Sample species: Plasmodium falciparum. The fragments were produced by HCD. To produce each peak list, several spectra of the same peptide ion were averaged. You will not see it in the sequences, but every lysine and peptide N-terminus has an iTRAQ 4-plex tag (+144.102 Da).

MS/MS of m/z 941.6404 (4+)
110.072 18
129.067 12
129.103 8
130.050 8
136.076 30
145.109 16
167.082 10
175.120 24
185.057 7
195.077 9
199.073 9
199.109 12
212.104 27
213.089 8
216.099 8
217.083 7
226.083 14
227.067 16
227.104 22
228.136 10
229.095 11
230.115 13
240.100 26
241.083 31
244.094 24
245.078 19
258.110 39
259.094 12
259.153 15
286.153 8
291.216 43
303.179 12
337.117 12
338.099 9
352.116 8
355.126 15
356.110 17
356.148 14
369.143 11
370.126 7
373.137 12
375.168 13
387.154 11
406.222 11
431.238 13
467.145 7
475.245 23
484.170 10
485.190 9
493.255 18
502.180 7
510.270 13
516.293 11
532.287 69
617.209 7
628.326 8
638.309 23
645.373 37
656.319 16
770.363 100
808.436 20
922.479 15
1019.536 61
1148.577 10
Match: NFSYNPEEEEDEDQEDQEEDEPNYITQQR
Certainty: 99%
Next best: -
Molecular formula: C153[13C]3H223N40[15N]O68; Calculated monoisotopic mass: 3762.5323 Da; Cleavages seen: 14 of 28; Order not fixed by the main ion series: P6-D20
Peak assignments: 136.076 is Y immonium | 145.109 is intact tag | 175.120 is y1 | 199.109 is int PE-CO | 212.104 is int NP | 216.099 is int DQ-CO | 217.083 is int ED-CO | 227.067 is int ED-H2O | 227.104 is int PE | 230.115 is int TQ | 240.100 is int QE-H2O | 241.083 is int EE-H2O | 244.094 is int DQ | 245.078 is int ED | 258.110 is int QE | 259.094 is int EE | 259.153 is b1 | 286.153 is y2-NH3 | 303.179 is y2 | 355.126 is int EDQ-H2O | 356.148 is int PEE | 369.143 is int QEE-H2O | 373.137 is int EDQ | 375.168 is int YNP | 387.154 is int QEE | 406.222 is b2 | 431.238 is y3 | 475.245 is b3-H2O | 485.190 is int PEEE | 493.255 is b3 | 502.180 is int EDQE | 510.270 is y8++ | 532.287 is y4 | 628.326 is a4 | 638.309 is b4-H2O | 645.373 is y5 | 656.319 is b4 | 770.363 is b5 | 808.436 is y6 | 922.479 is y7 | 1019.536 is y8 | 1148.577 is y9